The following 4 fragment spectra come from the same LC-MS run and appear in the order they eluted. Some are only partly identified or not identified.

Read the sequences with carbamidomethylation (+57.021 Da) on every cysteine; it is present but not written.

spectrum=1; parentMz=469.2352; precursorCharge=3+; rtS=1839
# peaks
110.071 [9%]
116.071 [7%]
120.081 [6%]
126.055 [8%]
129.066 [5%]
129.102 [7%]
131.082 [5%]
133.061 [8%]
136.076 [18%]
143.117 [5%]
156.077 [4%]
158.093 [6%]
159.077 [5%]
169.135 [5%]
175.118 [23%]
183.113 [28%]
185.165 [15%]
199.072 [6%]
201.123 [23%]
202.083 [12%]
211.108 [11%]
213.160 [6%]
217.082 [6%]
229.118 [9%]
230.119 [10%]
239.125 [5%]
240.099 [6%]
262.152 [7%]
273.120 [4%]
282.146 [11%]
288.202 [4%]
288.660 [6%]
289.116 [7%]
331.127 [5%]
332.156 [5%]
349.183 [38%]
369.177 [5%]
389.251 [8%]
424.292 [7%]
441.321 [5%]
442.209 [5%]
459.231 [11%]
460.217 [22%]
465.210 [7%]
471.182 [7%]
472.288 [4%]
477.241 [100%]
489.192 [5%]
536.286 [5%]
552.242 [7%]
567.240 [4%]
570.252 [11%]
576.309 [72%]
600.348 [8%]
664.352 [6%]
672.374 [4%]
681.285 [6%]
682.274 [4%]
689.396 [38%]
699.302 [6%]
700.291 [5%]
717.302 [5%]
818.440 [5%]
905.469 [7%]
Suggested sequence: EVASNSELVQSSR
Est. probability: 99%
PTMs: none
Molecular formula: C56H96N18O24
Cleavages seen: 9 of 12
From protein: Keratin, type I cytoskeletal 16 (KRT16, P08779)
Residues whose order the peaks leave open: E1-V2, A3-N5
Fragment assignments: 175.12: y1, 262.15: y2, 349.18: y3, 477.24: y4, 239.13: y4++, 576.31: y5, 288.66: y5++, 689.40: y6, 818.44: y7, 905.47: y8, 229.12: b2, 717.30: b7, 158.09: y1-NH3, 332.16: y3-NH3, 459.23: y4-H2O, 460.22: y4-NH3, 230.12: y4-H2O++, 672.37: y6-NH3, 211.11: b2-H2O, 282.15: b3-H2O, 369.18: b4-H2O, 570.25: b6-H2O, 699.30: b7-H2O, 201.12: a2, 131.08: int(AS-CO), 159.08: int(AS), 185.17: int(LV-CO), 199.07: int(SE-H2O), 202.08: int(SN), 213.16: int(LV), 217.08: int(SE), 273.12: int(ASN), 289.12: int(SNS), 331.13: int(NSE)

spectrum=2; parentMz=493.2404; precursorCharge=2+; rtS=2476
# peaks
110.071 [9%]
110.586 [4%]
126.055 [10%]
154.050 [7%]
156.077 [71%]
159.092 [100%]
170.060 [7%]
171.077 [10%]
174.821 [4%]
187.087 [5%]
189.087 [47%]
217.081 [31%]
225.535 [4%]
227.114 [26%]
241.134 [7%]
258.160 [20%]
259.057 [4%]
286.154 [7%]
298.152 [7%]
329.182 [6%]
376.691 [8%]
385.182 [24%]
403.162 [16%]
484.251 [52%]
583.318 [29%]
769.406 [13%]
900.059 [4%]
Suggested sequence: no peptide assigned

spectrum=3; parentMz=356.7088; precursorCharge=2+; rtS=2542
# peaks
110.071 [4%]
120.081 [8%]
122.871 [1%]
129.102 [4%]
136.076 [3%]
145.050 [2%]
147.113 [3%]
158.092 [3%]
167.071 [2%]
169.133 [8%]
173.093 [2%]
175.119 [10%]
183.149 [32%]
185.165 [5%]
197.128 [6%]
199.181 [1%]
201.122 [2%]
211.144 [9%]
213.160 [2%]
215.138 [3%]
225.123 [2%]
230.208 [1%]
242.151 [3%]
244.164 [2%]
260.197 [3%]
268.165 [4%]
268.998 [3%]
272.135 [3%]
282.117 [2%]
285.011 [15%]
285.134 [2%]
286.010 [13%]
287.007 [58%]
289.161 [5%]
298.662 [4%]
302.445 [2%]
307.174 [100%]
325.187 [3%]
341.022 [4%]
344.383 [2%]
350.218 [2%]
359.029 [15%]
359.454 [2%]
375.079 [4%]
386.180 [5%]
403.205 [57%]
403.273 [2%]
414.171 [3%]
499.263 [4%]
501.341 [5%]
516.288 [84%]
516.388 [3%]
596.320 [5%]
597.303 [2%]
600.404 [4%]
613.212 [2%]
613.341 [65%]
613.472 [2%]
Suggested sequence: VPAGVNR
Est. probability: 99%
PTMs: none
Molecular formula: C30H53N11O9
Cleavages seen: 6 of 6
Residues whose order the peaks leave open: none
Fragment assignments: 175.12: y1, 289.16: y2, 516.29: y5, 613.34: y6, 307.17: y6++, 197.13: b2, 268.17: b3, 325.19: b4, 158.09: y1-NH3, 272.14: y2-NH3, 499.26: y5-NH3, 596.32: y6-NH3, 298.66: y6-NH3++, 169.13: a2

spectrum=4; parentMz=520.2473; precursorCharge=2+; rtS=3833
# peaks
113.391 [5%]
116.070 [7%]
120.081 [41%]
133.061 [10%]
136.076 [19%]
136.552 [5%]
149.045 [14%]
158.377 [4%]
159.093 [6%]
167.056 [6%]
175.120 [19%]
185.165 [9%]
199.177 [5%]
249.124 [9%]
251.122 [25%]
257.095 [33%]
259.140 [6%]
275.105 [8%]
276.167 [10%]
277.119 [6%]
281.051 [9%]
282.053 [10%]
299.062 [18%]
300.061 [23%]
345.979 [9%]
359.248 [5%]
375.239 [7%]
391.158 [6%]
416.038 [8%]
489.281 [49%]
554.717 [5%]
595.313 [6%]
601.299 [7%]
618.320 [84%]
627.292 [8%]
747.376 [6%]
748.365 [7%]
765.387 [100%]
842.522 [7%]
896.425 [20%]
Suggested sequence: [+42.0106]-TMFENVTR
Est. probability: 99%
PTMs: acetylation on the N-terminus
Molecular formula: C44H70N12O15S
Cleavages seen: 7 of 7
From protein: Gasdermin-A (GSDMA, Q96QA5)
Residues whose order the peaks leave open: none
Fragment assignments: 175.12: y1, 276.17: y2, 375.24: y3, 489.28: y4, 618.32: y5, 765.39: y6, 896.43: y7, 275.11: b2, 259.14: y2-NH3, 601.30: y5-NH3, 747.38: y6-H2O, 748.37: y6-NH3, 257.10: b2-H2O, 116.07: a1, 249.12: int(FE-CO), 277.12: int(FE), 391.16: int(FEN), 120.08: imm F

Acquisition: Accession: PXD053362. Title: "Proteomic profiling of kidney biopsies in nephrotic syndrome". The sample was sourced from Homo sapiens. FFPE biopsy sections laser-microdissected (glomeruli, tubulointerstitium); SDS lysis with ultrasonication, S-Trap trypsin digestion, Oligo R3 desalting; nanoLC on CSH C18 column with UltiMate 3000 coupled to Orbitrap Exploris 480, label-free DDA, MaxQuant. Sample conditions: material: laser-microdissected kidney biopsy tissue (FFPE); clinical group: idiopathic nephrotic syndrome. The peptides come from proteins digested with trypsin. How were the spectra acquired? On Orbitrap Exploris 480, using HCD.